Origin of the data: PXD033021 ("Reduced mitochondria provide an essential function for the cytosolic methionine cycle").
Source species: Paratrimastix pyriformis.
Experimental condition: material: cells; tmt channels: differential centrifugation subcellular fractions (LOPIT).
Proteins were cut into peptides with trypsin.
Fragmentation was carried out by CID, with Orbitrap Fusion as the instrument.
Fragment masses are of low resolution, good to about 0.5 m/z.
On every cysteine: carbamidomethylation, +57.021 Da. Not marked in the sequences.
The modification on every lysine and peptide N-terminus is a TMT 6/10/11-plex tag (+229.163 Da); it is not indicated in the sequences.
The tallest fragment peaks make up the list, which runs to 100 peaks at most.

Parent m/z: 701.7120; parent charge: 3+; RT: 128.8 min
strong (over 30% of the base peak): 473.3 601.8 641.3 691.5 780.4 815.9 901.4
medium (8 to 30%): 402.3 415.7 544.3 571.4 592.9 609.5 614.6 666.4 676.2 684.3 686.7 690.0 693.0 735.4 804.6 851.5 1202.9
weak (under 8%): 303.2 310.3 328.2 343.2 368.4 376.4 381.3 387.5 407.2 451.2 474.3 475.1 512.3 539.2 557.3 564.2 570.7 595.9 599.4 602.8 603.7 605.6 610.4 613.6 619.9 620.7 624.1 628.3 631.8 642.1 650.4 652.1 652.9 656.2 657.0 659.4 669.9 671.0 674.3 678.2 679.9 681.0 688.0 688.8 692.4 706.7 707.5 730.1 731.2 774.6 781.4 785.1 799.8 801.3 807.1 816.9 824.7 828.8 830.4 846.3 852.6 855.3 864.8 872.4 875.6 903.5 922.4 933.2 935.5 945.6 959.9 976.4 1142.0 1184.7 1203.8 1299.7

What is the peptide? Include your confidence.
  MNINAGAPETALFAAVQR 0.99

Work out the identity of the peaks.
y2+ at 303.2; y3+ at 402.3; b6++ at 415.7; y4+ at 473.3; y4+ 13C at 474.3; y5+ at 544.3; b3-NH3+ at 571.4; y11-H2O++ at 592.9; y11++ at 601.8; b11-H2O++ at 641.3; b4-H2O+ at 684.3; y6+ at 691.5; y6+ 13C at 692.4; b13++ at 780.4; y7+ at 804.6; b14++ at 815.9; b6+ at 830.4; b15++ at 851.5; y8+ at 875.6; b7+ or b16++ at 901.4; y11+ at 1202.9; y11+ 13C at 1203.8; b11+ at 1299.7

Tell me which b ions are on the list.
b6, b11, b13, b14 and b15.

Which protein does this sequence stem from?
UBA domain-containing protein (PAPYR_2209, A0ABQ8USX9), residues 1259 to 1276.